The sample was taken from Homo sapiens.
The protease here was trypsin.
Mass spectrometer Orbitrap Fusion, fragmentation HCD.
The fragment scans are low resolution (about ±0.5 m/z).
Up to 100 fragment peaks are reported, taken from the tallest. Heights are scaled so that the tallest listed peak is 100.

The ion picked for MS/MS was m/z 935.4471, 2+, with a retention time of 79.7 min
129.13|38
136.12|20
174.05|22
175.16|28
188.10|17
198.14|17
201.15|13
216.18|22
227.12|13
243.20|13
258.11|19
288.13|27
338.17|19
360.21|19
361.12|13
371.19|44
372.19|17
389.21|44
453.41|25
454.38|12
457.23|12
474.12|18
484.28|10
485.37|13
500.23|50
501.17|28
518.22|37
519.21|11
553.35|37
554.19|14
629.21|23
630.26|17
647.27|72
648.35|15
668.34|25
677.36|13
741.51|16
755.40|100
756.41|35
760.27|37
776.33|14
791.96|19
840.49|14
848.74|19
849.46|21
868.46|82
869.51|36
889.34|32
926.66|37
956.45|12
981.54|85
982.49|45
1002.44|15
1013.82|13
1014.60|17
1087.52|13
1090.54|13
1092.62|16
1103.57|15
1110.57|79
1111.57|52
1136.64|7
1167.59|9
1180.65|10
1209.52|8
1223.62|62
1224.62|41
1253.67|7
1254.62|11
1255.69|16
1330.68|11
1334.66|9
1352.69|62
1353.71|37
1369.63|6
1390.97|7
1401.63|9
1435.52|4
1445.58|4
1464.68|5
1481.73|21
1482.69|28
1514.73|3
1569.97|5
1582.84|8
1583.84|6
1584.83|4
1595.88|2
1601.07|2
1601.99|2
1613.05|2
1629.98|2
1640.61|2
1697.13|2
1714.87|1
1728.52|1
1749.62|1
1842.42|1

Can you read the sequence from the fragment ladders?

Precursor m/z 935.4471 at 2+ works out to 1868.880 Da neutral mass.

The y series is read from the C-terminus and starts from water plus a proton (19.018):
y1 175.16: +156.14 = R
y2 338.17: +163.01 = Y
y4 553.35: +215.18 = maybe K/Q + S, or N + T; order not shown
y5 668.34: +114.99 = D
y6 755.40: +87.06 = S
y7 868.46: +113.06 = L/I
y8 981.54: +113.08 = L/I
y9 1110.57: +129.03 = E
y10 1223.62: +113.05 = L/I
y11 1352.69: +129.07 = E
y12 1481.73: +129.04 = E
y13 1582.84: +101.11 = T
From the last y ion to the whole peptide (MH+): 287.05 = maybe M + R, or T + W; order not shown

b ions in order from the N-terminus, measured from a proton (1.007):
b? 174.05: +173.04 = an open gap
b? 288.13: +114.08 = N
b? 389.21: +101.08 = T
b? 518.22: +129.01 = E
b? 647.27: +129.05 = E
b? 760.27: +113.00 = L/I
b? 889.34: +129.07 = E
b? 1002.44: +113.10 = L/I

Together the steps give (173.04 Da)NTEELELLSD(215.18 Da)YR, with each open stretch written as its mass. Leu and Ile weigh the same, so both are written L.

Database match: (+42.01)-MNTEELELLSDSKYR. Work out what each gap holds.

173.04 Da is (+42.01)-M, whose residues add up to 173.051.
215.18 Da is SK, whose residues add up to 215.127.
Peptide mass: 1868.883 Da (calculated).

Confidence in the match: 0.99
Matched peaks: 755.40 -> y6, 981.54 -> y8, 868.46 -> y7, 1110.57 -> y9, 647.27 -> b5, 1223.62 -> y10, 1352.69 -> y11, 1111.57 -> y9+i, 500.23 -> b4-H2O, 982.49 -> y8+i, 389.21 -> b3, 371.19 -> b3-H2O, 1224.62 -> y10+i, 518.22 -> b4, 553.35 -> y4, 1353.71 -> y11+i, 926.66 -> parent-H2O²⁺, 760.27 -> b6, 869.51 -> y7+i, 756.41 -> y6+i, 889.34 -> b7, 175.16 -> y1, 288.13 -> b2, 668.34 -> y5, 629.21 -> b5-H2O, 174.05 -> b1, 1481.73 -> y12, 136.12 -> immonium Y, 338.17 -> y2, 791.96 -> y13²⁺, 1092.62 -> y9-H2O, 741.51 -> y12²⁺, 1002.44 -> b8, 648.35 -> b5+i, 554.19 -> y4+i, 1087.52 -> a9, 677.36 -> y11²⁺, 519.21 -> b4+i, 1334.66 -> y11-H2O, 1582.84 -> y13, 1583.84 -> y13+i, 1464.68 -> y12-NH3, 1514.73 -> b13-H2O